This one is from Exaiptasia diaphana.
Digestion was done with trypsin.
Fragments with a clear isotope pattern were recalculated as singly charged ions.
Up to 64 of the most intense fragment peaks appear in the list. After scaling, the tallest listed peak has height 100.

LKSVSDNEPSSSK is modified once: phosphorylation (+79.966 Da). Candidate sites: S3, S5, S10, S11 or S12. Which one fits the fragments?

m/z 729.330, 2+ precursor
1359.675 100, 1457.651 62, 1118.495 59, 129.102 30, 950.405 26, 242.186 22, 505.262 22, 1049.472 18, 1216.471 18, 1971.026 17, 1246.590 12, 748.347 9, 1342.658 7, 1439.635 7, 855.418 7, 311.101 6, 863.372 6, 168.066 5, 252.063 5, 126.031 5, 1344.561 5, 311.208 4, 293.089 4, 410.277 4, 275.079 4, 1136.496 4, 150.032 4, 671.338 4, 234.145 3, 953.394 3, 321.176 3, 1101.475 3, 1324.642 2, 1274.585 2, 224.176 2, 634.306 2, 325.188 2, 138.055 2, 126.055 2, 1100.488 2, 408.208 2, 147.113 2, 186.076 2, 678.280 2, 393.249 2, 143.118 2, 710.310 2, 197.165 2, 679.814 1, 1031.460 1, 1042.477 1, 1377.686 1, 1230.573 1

Modified at S3: LKS[Phospho]VSDNEPSSSK. y9 at 950.405 and y10 at 1049.472 can be explained by S3 but not by S5. S3 accounts for y5 at 505.262, y9 at 950.405 and y10 at 1049.472, which S10 cannot do. Placement on S3 fits y5 at 505.262, y9 at 950.405 and y10 at 1049.472; placement on S11 does not.

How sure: 99%
Peak labels:
- 147.113: y1
- 234.145: y2
- 321.176: y3
- 408.208: y4
- 505.262: y5
- 634.306: y6
- 748.347: y7
- 863.372: y8
- 950.405: y9
- 1049.472: y10
- 1216.471: y11
- 1344.561: y12
- 242.186: b2
- 710.310: b6
- 953.394: b8
- 129.102: y1-H2O
- 1031.460: y10-H2O
- 1118.495: y11-H3PO4
- 1246.590: y12-H3PO4
- 224.176: b2-H2O
- 311.208: b3-H3PO4
- 410.277: b4-H3PO4
- 855.418: b8-H3PO4
- 1457.651: parent